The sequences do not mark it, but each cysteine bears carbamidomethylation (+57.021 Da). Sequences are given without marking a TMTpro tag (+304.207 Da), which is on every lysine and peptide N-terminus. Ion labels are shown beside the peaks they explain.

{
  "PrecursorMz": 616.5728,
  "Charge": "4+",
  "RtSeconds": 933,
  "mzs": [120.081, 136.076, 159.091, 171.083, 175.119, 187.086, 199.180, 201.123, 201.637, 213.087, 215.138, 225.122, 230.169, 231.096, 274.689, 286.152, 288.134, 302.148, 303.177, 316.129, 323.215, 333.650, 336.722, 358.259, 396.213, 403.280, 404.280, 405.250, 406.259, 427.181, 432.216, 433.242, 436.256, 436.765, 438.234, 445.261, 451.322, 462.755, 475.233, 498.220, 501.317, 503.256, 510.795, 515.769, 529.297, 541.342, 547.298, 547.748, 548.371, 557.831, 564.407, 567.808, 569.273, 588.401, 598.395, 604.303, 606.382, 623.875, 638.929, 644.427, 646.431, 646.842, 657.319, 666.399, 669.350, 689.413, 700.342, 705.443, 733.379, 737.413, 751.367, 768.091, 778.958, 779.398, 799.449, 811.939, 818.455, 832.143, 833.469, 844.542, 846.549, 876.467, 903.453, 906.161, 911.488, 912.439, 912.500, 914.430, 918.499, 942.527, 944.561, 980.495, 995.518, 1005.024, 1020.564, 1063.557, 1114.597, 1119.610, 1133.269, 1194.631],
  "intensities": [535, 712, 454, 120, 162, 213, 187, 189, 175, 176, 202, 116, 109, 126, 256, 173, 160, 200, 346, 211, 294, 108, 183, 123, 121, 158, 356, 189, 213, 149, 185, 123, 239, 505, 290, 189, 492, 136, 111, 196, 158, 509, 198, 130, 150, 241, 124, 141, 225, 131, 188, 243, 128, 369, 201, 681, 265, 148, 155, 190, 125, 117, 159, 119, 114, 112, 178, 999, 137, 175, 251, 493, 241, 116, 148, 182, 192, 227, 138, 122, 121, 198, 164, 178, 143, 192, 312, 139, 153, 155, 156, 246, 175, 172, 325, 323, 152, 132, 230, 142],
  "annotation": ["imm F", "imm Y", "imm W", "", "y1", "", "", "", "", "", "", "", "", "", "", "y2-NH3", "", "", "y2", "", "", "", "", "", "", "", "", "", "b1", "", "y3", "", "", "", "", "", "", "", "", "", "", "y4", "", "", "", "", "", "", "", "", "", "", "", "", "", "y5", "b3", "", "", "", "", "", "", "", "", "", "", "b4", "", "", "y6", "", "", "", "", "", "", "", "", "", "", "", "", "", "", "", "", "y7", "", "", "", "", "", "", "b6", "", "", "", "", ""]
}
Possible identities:
1. TVTVWELISSEYFTAEQR	0.99
Elemental formula: C106[13C]7H172N24[15N]2O35
Error: -1.3 ppm
Explained intensity: 27%
Bonds covered: 11 of 17
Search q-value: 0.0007
From protein: Plectin (PLEC, Q15149)
Position in protein: 3387-3404
Precursor neutral mass: 2462.262 Da
Residues the ladder does not order: V2-T3, W5-E6, L7-E11

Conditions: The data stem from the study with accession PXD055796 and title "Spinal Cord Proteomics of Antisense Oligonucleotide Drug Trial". organism=Homo sapiens. Experimental condition: run type: fraction series; material: spinal cord tissue; extract: high-pH reversed-phase peptide fraction; fraction: 06. The peptides result from digestion with trypsin. Instrument: Orbitrap Astral; fragmentation: HCD.